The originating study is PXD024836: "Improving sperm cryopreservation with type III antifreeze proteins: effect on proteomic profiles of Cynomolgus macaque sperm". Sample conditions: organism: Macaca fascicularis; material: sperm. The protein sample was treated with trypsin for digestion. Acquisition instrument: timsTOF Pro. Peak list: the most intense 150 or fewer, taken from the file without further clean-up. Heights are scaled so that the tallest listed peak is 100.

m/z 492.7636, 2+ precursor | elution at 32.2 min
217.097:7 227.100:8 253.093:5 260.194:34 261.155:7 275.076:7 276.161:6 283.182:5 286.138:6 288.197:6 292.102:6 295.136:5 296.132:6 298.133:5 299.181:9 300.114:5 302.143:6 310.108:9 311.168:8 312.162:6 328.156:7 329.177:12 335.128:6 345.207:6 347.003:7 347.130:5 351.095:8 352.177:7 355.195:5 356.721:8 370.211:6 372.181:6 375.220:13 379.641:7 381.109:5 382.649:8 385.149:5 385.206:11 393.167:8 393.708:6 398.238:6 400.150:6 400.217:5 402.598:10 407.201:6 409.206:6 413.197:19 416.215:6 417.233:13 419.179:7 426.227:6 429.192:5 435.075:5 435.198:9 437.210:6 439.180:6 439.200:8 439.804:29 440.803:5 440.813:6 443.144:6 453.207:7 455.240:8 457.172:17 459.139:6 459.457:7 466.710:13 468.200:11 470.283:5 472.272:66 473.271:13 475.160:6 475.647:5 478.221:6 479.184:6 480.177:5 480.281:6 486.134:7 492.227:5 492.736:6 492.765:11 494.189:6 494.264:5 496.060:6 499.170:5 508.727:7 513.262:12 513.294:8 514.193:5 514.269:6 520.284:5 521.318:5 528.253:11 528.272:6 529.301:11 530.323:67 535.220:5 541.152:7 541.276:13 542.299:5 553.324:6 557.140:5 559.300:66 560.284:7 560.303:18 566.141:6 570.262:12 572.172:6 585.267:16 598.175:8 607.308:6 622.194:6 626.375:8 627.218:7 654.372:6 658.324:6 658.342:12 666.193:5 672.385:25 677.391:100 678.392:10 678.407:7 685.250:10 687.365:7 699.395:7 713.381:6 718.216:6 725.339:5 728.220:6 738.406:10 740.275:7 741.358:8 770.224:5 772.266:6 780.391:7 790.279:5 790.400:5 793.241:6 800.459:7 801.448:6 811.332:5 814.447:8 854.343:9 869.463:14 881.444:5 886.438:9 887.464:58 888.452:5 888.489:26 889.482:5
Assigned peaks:
y2 +LK: 260.194
y3 +D: 375.220
y4 +P: 472.272
y5 +S: 559.300
y6 +L: 672.385
y8 +SQ: 887.464
b4: 426.227
b5 +S: 513.262
b7 +PD: 725.339
y4-NH3: 455.240
y6-H2O: 654.372
y8-H2O: 869.463
b3-H2O: 295.136
b4-NH3: 409.206
a4: 398.238
precursor^2: 492.765
SPD internal: 300.114
SQL-H2O internal: 311.168
SQL internal: 329.177
LSPD internal: 413.197
y4 M+1: 473.271
b5 M+1: 514.269
y5 M+1: 560.303
Peptide: PSQLSPDLK
How sure: 99%
Could also be: nothing close
PTMs: none | Elemental formula: C43H73N11O15 | Error: -16.4 ppm | Bonds covered: 6 of 8 | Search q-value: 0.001 | Neutral mass: 983.513 Da